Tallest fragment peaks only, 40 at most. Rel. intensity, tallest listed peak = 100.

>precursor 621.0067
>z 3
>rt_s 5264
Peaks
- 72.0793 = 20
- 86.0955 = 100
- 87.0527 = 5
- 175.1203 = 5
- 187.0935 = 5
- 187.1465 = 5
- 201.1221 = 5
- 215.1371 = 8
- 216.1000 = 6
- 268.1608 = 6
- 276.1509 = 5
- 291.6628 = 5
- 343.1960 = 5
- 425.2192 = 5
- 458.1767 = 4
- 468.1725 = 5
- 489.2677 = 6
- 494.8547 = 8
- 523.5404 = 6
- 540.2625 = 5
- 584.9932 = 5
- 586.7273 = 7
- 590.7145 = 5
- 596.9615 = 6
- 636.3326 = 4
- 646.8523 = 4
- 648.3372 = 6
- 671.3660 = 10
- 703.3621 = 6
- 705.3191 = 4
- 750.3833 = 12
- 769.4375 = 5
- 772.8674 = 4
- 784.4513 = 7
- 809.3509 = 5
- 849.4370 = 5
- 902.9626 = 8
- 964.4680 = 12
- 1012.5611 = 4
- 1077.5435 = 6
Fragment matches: y2+ = 276.1509 | y4+ = 489.2677 | y5+ = 636.3326 | y6+ = 750.3833 | y7+ = 849.4370 | y7++ = 425.2192 | y8+ = 964.4680 | y9+ = 1077.5435 | y12++ = 703.3621 | b2+ = 215.1371 | b4+ = 343.1960 | b7+ = 671.3660 | b8+ = 784.4513 | b10+ = 1012.5611 | b3-H2O+ = 268.1608 | a2+ = 187.1465 | V immonium = 72.0793 | L/I immonium = 86.0955
Peptide call: ITAGITNLLDVNFNVEK (99%)
Theoretical neutral mass: 1859.9993 Da
Intensity explained: 66%
Cleavages seen: 11 of 16
Measured neutral mass: 1859.998 Da
Order taken from the database: I1-T2, A3-G4, T6-N7, N14-V15, E16-K17

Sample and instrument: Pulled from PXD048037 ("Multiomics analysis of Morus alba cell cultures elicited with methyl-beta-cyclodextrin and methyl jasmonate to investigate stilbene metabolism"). The sample analysed here came from Morus alba. Sample conditions: material: suspension culture cells; extract: total protein, phenol extraction, tryptic digest. Digestion of the proteins employed trypsin. Run on 6550 iFunnel Q-TOF LC/MS, fragmented with CID.